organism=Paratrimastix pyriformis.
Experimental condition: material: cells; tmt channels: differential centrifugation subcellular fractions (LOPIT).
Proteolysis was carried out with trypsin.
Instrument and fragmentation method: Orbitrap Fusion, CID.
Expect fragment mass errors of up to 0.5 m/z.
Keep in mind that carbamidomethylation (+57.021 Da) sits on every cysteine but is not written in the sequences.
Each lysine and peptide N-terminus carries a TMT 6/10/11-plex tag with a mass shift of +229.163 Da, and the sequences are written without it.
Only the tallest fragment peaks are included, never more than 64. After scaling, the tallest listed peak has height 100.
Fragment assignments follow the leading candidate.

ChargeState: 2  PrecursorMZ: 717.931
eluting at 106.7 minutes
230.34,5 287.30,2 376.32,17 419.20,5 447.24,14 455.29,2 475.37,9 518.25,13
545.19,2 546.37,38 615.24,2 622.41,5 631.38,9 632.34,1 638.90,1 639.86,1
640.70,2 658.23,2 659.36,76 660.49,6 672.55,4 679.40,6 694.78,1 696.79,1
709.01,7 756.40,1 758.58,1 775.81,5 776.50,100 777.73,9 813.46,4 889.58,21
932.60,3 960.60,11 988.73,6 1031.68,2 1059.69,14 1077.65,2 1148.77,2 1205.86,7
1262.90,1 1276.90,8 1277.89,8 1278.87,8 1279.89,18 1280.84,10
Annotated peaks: y5 = 776.50; b4 = 659.36; b3 = 546.37; y6 = 889.58; y1 = 376.32; b2 = 447.24; b8 = 1059.69; a3 = 518.25; b7 = 960.60; a4 = 631.38; y2 = 475.37; precursor-H2O(2+) = 709.01; y4 = 679.40; y7 = 988.73; b4+i = 660.49; y3 = 622.41; a2 = 419.20; b6 = 813.46; a7 = 932.60; y8 = 1148.77; b5 = 756.40
Interpretation: GCVLPGFVK
Match probability: 0.99
Modifications: only the fixed ones
Elemental formula: C61[13C]8H113N13[15N]2O15S
Cleavages seen: 8 of 8
Species: Paratrimastix pyriformis
Observed mass: 1433.847 Da
Stretches of unproven order: none